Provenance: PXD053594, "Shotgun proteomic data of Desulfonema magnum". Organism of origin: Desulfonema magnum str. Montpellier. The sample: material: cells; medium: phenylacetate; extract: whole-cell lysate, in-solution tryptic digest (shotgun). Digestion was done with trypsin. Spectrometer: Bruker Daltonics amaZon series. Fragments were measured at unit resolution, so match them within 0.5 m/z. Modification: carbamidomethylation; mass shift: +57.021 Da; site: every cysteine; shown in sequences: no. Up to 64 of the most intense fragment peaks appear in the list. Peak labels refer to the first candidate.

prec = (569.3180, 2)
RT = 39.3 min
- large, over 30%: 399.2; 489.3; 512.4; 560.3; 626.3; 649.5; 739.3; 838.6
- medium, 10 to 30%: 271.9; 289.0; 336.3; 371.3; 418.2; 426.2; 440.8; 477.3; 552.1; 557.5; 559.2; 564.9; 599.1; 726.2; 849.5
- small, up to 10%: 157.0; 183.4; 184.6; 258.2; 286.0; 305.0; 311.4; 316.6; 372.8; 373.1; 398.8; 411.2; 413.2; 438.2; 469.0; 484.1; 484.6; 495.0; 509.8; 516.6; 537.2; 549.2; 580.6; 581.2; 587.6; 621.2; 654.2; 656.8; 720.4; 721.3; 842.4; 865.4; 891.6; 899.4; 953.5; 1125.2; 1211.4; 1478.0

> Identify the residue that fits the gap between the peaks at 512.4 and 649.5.
Subtraction gives 137.1, which matches the residue mass of histidine (H) (137.1).

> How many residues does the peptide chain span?
The peptide is 10 residues long.

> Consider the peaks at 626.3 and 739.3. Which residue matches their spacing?
With a residue mass of 113.1, leucine or isoleucine (L/I) matches the gap of 113.0.

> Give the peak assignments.
560.3 p-18^2, 626.3 y5, 739.3 y6, 399.2 b4, 838.6 y7, 649.5 b6, 512.4 b5, 489.3 y4, 849.5 b8, 477.3 y8^2, 289.0 y2, 418.2 y3, 371.3 a4, 721.3 y6-18, 953.5 y8, 720.4 b7

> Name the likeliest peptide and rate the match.
IADVIHAENR (99%)

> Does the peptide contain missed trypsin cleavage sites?
Zero.

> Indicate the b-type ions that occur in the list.
b4, b5, b6, b7 and b8.